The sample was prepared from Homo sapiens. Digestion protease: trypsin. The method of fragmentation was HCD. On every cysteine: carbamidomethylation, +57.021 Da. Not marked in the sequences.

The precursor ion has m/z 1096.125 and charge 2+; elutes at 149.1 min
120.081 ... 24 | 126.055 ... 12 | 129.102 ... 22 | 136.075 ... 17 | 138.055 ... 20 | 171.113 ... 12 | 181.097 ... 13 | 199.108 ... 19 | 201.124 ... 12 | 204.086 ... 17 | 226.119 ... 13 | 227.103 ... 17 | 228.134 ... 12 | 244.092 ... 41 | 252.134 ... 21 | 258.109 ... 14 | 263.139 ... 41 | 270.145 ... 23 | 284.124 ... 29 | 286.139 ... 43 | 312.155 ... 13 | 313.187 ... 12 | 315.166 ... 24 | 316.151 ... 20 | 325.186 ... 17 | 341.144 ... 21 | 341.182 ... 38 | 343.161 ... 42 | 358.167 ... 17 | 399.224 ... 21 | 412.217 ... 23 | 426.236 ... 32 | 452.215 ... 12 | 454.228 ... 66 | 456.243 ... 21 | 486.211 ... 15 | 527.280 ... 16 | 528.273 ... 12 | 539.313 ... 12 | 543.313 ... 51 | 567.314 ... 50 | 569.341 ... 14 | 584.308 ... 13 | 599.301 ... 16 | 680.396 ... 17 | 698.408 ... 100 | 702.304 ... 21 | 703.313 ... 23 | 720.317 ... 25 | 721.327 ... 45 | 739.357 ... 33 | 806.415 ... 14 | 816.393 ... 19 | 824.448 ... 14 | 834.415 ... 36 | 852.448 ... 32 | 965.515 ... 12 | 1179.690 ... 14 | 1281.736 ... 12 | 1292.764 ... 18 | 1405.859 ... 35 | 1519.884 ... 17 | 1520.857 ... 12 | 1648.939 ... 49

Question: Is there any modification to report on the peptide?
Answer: The answer is no.

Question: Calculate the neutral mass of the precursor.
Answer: Subtract 1.00728 from the m/z and multiply the result by 2: 2190.235 Da.

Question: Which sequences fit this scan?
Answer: DAGVIAGLNVLRIINEPTAAAI
Est. probability: 0.99

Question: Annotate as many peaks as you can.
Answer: [(454.228, "int INEP"), (543.313, "y6"), (1648.939, "b16"), (343.161, "b4"), (244.092, "b3"), (341.182, "int PTAA"), (1405.859, "b14"), (315.166, "a4"), (270.145, "int PTA"), (412.217, "int PTAAA"), (341.144, "int NEP"), (252.134, "int PTA-H2O"), (456.243, "b5"), (1292.764, "b13"), (1519.884, "b15"), (527.280, "b6"), (1179.690, "b12"), (584.308, "b7"), (1281.736, "y12"), (228.134, "int AGV")]

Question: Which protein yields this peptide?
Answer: Heat shock 70 kDa protein 1-like (HSPA1L, P34931), residues 162 to 183 (shared; other genes: 1).